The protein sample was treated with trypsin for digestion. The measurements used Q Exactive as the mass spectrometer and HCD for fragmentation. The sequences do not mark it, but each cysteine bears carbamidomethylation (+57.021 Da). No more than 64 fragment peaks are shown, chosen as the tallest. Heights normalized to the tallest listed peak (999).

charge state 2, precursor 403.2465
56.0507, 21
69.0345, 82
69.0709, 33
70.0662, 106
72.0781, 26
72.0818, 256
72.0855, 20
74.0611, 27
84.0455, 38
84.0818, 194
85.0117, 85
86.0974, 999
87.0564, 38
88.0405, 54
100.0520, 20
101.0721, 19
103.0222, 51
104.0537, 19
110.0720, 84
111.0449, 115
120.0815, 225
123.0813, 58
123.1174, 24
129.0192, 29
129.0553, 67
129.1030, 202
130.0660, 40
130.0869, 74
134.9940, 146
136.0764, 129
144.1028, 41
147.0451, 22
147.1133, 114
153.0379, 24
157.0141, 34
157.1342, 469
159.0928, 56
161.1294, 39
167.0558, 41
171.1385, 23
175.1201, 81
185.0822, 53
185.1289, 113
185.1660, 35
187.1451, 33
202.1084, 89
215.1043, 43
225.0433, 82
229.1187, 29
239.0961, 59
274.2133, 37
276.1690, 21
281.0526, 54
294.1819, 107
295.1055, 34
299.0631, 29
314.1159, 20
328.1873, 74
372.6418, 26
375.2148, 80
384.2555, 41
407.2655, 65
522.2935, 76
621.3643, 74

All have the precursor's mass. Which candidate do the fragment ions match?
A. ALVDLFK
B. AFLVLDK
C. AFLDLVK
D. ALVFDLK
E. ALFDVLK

Answer: A

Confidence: 99%
Assigned peaks: immonium L/I (86.0974) | a2 (157.1342) | immonium V (72.0818) | immonium F (120.0815) | y1-H2O (129.1030) | immonium K-NH3 (84.0818) | y1 (147.1133) | b2 (185.1289) | y2 (294.1819) | y4 (522.2935) | internal-LVD (328.1873) | y5 (621.3643) | y1-NH3 (130.0869) | y3 (407.2655) | immonium D (88.0405) | internal-VD (215.1043) | internal-DL (229.1187) | y2-H2O (276.1690)